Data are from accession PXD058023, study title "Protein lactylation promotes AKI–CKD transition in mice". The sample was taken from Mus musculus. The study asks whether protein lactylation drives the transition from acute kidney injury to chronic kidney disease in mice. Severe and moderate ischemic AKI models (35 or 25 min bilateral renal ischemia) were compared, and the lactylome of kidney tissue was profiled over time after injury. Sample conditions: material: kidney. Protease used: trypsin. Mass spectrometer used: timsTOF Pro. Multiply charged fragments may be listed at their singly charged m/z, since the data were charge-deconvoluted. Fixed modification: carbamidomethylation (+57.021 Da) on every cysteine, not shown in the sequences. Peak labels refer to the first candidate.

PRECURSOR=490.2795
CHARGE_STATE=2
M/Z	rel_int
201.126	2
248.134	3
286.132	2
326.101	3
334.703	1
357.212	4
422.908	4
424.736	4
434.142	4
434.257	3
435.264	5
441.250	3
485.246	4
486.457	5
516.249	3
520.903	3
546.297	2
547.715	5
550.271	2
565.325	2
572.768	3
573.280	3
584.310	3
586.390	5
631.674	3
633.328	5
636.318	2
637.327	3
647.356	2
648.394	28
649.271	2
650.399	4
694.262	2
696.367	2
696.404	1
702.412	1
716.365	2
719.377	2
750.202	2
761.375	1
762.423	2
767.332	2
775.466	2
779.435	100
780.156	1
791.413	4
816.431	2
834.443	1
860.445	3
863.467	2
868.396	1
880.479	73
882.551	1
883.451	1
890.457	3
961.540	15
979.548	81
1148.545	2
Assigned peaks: 779.435 -> y6 | 979.548 -> parent | 880.479 -> y7 | 648.394 -> y5 | 434.257 -> y4 | 201.126 -> b2 | 716.365 -> b6-H2O | 816.431 -> b7-NH3 | 647.356 -> b5 | 546.297 -> b4 | 863.467 -> y7-NH3
Best hit: VTMK(hib)TSVK - 0.90
Modifications: hydroxyisobutyrylation on K4; Chemical formula: C42H78N10O14S; Calculated mass: 978.5420 Da; Precursor error: +2.5 ppm; Backbone bonds with an ion: 5 of 7; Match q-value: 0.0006; Source protein: Dimethylaniline monooxygenase [N-oxide-forming] 4 (Fmo4, Q8VHG0); Position in protein: 295-302; Species: Mus musculus; Stretches of unproven order: S6-K8